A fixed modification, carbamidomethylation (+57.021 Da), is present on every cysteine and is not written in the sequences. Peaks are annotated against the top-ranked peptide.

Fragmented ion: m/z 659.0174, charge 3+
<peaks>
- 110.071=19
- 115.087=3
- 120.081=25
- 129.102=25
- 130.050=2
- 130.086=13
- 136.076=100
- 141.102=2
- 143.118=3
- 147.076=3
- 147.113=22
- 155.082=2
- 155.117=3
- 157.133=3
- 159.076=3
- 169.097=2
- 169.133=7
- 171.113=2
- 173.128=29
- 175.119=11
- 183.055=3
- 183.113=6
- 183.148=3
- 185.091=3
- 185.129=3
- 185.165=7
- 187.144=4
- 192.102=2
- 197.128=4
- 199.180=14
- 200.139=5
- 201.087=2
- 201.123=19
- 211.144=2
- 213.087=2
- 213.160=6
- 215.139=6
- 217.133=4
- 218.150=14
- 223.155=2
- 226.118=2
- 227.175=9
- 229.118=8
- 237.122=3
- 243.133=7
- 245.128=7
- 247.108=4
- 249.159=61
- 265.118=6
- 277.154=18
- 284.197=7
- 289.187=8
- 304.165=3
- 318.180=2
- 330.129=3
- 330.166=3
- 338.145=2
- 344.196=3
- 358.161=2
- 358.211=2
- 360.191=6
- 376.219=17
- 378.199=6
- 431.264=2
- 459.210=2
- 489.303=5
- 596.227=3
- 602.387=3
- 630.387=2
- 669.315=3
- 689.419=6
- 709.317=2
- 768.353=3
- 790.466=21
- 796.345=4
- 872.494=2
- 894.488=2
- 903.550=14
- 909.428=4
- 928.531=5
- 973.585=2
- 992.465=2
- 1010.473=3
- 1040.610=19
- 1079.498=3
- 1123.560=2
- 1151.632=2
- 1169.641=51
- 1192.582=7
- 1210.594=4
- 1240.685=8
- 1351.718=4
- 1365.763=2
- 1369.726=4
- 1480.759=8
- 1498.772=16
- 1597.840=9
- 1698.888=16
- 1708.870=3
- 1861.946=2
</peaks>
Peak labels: 147.113: y1 +K | 218.150: y2 +A | 289.187: y3 +A | 376.219: y4 +S | 489.303: y5 +I | 602.387: y6 +L | 689.419: y7 +S | 790.466: y8 +T | 903.550: y9 +L | 1040.610: y10 +H | 1169.641: y11 +E | 1240.685: y12 +A | 1369.726: y13 +E | 1498.772: y14 +E | 1597.840: y15 +V | 1698.888: y16 +T | 1861.946: y17 +Y | 277.154: b2 +LY | 378.199: b3 +T | 129.102: y1-H2O | 130.086: y1-NH3 | 200.139: y2-H2O | 201.123: y2-NH3 | 358.211: y4-H2O | 1151.632: y11-H2O | 1351.718: y13-H2O | 1480.759: y14-H2O | 360.191: b3-H2O | 249.159: a2 | 159.076: internal SA | 187.144: internal LT-CO | 197.128: internal LT-H2O | 199.180: internal LI-CO | 201.087: internal EA | 215.139: internal LT | 227.175: internal LI | 229.118: internal VE | 237.122: internal YT-CO | 247.108: internal YT-H2O | 265.118: internal YT | 330.129: internal EEA | 330.166: internal TVE | 338.145: internal AEH | 358.161: internal VEE | 459.210: internal TVEE | 110.071: H immonium | 136.076: Y immonium
ID: LYTVEEAEHLTSLISAAK
Reliability: 99%
Other candidates: none
Modified residues: none; Calculated monoisotopic mass: 1974.0310 Da; Intensity explained: 72%; Cleavages seen: 17 of 17; Observed mass: 1974.030 Da; Residues whose order the peaks leave open: none

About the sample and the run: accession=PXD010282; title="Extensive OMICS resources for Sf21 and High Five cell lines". The study's record names Spodoptera frugiperda and Trichoplusia ni. Sample conditions: strain: Sf21; material: cells; extract: tryptic peptides, high pH reversed-phase prefractionated; method: MaxQuant Andromeda peak list, HCD FTMS. Proteins were cut into peptides with trypsin. Note that fragments of known charge are reported as if singly charged.